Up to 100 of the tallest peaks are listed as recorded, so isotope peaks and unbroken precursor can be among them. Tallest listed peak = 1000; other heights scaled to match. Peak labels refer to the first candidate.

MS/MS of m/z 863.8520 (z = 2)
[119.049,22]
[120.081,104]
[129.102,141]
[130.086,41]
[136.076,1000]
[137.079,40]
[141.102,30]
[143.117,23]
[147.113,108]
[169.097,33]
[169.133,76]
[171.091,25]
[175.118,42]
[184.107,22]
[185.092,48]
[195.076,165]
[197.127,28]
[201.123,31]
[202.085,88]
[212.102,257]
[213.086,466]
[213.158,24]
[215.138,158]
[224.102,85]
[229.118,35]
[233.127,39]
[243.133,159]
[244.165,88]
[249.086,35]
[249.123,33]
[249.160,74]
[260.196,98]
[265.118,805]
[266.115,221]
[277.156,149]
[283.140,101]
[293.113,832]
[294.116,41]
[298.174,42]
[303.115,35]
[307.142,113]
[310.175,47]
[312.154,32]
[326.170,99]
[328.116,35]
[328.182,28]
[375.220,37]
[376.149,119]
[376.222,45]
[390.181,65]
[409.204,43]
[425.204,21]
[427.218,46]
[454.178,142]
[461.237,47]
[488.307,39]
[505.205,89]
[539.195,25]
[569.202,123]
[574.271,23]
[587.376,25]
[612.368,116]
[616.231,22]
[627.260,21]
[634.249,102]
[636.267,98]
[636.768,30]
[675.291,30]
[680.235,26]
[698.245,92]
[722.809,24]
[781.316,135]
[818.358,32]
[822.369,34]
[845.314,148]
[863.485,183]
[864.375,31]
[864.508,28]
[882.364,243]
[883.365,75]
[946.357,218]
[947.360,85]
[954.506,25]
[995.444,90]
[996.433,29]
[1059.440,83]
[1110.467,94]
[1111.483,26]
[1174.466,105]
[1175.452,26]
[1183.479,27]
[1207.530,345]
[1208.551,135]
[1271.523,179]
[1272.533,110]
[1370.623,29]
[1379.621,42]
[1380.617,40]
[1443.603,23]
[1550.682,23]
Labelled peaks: 147.113 is y1 +K, 307.142 is y2 +C[Carbamidomethyl], 454.178 is y3 +M[Oxidation], 569.202 is y4 +D, 698.245 is y5 +E, 845.314 is y6 +F, 946.357 is y7 +T, 1059.440 is y8 +I, 1174.466 is y9 +D, 1271.523 is y10 +P, 636.267 is y10^2+, 293.113 is b2 +YE, 129.102 is y1-18, 130.086 is y1-17, 390.181 is y3-64, 505.205 is y4-64, 634.249 is y5-64, 680.235 is y5-18, 781.316 is y6-64, 882.364 is y7-64, 995.444 is y8-64, 1110.467 is y9-64, 1207.530 is y10-64, 627.260 is y10-18^2+, 265.118 is a2, 185.092 is int. PD-28, 197.127 is int. IT-18, 201.123 is int. DI-28, 213.086 is int. PD, 215.138 is int. IT, 229.118 is int. DI, 249.123 is int. TF, 326.170 is int. PDI, 376.149 is int. YPD, 427.218 is int. PDIT, 120.081 is F immonium, 136.076 is Y immonium, 137.079 is Y immonium M+1, 294.116 is b2 M+1, 636.768 is y10^2+ M+1, 883.365 is y7-64 M+1, 947.360 is y7 M+1, 996.433 is y8-64 M+1, 1111.483 is y9-64 M+1, 1175.452 is y9 M+1, 1208.551 is y10-64 M+1, 1272.533 is y10 M+1
Possible peptides:
1. YEYPDITFEDM[Oxidation]C[Carbamidomethyl]K 99%
Modified residues: oxidation on M11 and carbamidomethylation on C12 | Elemental formula: C76H107N15O27S2 | Calculated mass: 1725.6902 Da | Mass error: -0.5 ppm | Share of listed intensity explained: 70% | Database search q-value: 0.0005 | Measured neutral mass: 1725.689 Da | Residues whose order the peaks leave open: Y1-E2

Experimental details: Sample details: organism: human gut metagenome; material: feces. The digestion used trypsin. MS instrument: Q Exactive HF.